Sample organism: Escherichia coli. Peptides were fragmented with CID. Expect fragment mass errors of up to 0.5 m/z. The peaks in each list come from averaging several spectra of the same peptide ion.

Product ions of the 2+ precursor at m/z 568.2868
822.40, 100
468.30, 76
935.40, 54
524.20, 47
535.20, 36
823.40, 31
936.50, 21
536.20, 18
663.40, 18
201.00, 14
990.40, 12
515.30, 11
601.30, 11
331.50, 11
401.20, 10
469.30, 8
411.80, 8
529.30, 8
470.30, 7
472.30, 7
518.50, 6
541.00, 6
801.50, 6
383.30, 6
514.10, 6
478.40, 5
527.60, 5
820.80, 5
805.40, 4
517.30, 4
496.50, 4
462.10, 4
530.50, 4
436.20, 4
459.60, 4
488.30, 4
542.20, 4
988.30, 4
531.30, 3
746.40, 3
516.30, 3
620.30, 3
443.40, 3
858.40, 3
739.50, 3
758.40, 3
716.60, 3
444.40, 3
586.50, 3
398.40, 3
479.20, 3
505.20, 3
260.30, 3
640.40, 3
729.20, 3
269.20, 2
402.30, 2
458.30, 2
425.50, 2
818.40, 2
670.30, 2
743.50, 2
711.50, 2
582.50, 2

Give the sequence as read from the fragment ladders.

The uncharged mass of the precursor at m/z 568.2868 (2+) is 1134.559 Da.

Reading the y ions from the C-terminus, with water plus a proton (19.018) as the start:
y2 260.30: +241.28 = possibly K/Q + L/I
y3 331.50: +71.20 = A
y4 478.40: +146.90 = tentatively F, or M(+15.99)
y5 535.20: +56.80 = G
y? 822.40: +287.20 = possibly M + R, or T + W
y? 935.40: +113.00 = L/I
Mass difference, last y ion to MH+: 200.17 = possibly A + E, or C + P, or L/I + S, or T + V

For the b series, read from the N-terminus and start from a proton (1.007):
b2 201.00: +199.99 = possibly A + E, or C + P, or L/I + S, or T + V
b4 401.20: +200.20 = possibly A + E, or C + P, or L/I + S, or T + V
b5 472.30: +71.10 = A
b6 601.30: +129.00 = E

Given the precursor mass, the b ion at 401.20 and the y ion at 822.40 break bonds that are 87.03 apart: S

So far the sequence reads {199.99}LSAEG{146.90}A{241.28}, with masses in place of the unread parts. I and L are not distinguished.

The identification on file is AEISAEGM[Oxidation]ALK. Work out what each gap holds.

AE accounts for the 199.99 gap (calc. 200.080).
M[Oxidation] accounts for the 146.90 gap (calc. 147.035).
LK accounts for the 241.28 gap (calc. 241.179).
Whole peptide: calculated 1134.559 Da, measured 1134.559.

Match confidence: confident, 99%
Ion assignments: 201.00 is b2, 260.30 is y2, 331.50 is y3, 383.30 is b4-H2O, 401.20 is b4, 402.30 is b4 iso1, 468.30 is y9²⁺, 472.30 is b5, 478.40 is y4, 535.20 is y5, 601.30 is b6, 640.40 is b7-H2O, 822.40 is y8, 823.40 is y8 iso1, 858.40 is b9-H2O, 935.40 is y9, 936.50 is y9 iso1